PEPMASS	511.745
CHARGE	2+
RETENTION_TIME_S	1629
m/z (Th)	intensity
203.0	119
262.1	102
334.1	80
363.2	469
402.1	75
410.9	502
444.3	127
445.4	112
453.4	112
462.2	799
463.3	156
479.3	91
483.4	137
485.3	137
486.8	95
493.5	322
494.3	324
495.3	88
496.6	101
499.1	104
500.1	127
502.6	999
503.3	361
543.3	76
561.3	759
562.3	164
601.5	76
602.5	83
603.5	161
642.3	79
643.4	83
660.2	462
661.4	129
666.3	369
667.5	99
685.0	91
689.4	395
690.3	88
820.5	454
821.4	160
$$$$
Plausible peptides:
1) SDMQVVTDK (confidence 0.99)
Calculated mass: 1021.4750 Da; Bond coverage: 6 of 8; Neutral mass: 1021.475 Da; Residues whose order the peaks leave open: S1-D2, D8-K9
Matched peaks: 262.1 [y2]; 363.2 [y3]; 462.2 [y4]; 561.3 [y5]; 689.4 [y6]; 820.5 [y7]; 410.9 [y7++]; 203.0 [b2]; 334.1 [b3]; 660.2 [b6]; 642.3 [b6-H2O]; 444.3 [y4-H2O or b4-H2O]; 502.6 [precursor-H2O++]; 463.3 [y4 isotope]; 562.3 [y5 isotope]; 661.4 [b6 isotope]; 690.3 [y6 isotope]; 821.4 [y7 isotope]

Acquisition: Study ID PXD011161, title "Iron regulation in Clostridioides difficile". Sampled organism(s): Clostridioides difficile 050-P50-2011. Experimental condition: material: cells (cytoplasmic proteome); genotype: wild type; treatment: low iron; dose: 0.2 µM iron; time: exponential growth phase; medium: Clostridium difficile minimal medium (CDMM). Digestion: trypsin. Peptides were fragmented with CID and the spectra were recorded on LTQ Orbitrap Elite. Fragments were measured at unit resolution, so match them within 0.5 m/z.